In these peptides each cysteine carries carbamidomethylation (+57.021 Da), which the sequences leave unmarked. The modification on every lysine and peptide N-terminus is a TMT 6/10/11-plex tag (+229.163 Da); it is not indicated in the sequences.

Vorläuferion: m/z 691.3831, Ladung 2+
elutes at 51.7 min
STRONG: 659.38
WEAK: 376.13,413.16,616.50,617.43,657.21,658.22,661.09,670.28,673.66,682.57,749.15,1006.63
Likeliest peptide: M(ox)QEMLQK
Estimated probability: 0.50
Next best: MQEM(ox)LQK (prob. 0.40)
Protein match: Septin-5 (Septin5, Q9Z2Q6)
Position in protein: 355-361
Species: Mus musculus
Precursor neutral mass: 1380.752 Da
Peaks accounted for for the leading candidate:
mz,ion
682.57,p-18^2+

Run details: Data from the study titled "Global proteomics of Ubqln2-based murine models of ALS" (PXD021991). Species in the dataset: Homo sapiens and Mus musculus. Recorded for this sample: material: hippocampus; tmt channels: Ubqln2 knockout and wild type littermates mixed; method: TMT10-plex SPS-MS3, Orbitrap Fusion; fraction: 5. Digested with trypsin. Spectra were acquired by CID fragmentation. Fragment tolerance: 0.5 m/z.